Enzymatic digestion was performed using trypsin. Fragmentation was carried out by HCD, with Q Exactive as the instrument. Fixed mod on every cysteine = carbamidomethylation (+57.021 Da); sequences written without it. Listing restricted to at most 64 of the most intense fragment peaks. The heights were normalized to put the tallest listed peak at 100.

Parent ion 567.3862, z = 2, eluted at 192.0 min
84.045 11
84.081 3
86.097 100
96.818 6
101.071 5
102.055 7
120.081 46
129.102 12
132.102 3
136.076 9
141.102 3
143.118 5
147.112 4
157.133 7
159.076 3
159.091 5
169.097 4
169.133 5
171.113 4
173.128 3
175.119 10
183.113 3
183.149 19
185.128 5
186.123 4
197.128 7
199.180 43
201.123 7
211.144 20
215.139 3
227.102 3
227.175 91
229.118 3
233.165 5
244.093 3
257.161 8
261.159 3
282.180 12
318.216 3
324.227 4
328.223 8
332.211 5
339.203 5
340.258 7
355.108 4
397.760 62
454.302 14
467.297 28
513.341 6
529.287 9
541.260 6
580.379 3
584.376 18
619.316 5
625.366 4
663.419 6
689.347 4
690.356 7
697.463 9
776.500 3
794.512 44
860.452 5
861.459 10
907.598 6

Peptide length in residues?
11 residues.

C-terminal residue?
That is leucine or isoleucine (L/I).

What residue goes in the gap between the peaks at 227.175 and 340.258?
Gap of 113.083 observed, consistent with residue mass 113.084 for leucine or isoleucine (L/I).

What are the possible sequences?
#1 LLLPLAGKPVI, probability 99%

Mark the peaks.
{"132.102": "y1", "328.223": "y3", "513.341": "y5", "584.376": "y6", "697.463": "y7", "794.512": "y8", "397.760": "y8(2+)", "907.598": "y9", "454.302": "y9(2+)", "227.175": "b2", "340.258": "b3", "199.180": "a2", "157.133": "internal-LA-CO", "169.133": "internal-PV-CO", "183.149": "internal-LP-CO", "185.128": "internal-LA", "186.123": "internal-GK", "197.128": "internal-PV", "211.144": "internal-LP", "257.161": "internal-AGK", "282.180": "internal-PLA", "324.227": "internal-LLP", "339.203": "internal-PLAG", "467.297": "internal-PLAGK", "84.081": "immonium K-NH3", "86.097": "immonium L/I"}

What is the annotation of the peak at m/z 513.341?
The ion y5 accounts for m/z 513.341: the last 5 residues (GKPVI), charge 1+.

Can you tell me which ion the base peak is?
The peak at m/z 86.097 comes from immonium L/I, that is, the immonium ion of leucine or isoleucine.

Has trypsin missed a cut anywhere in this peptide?
Missed cleavages: none.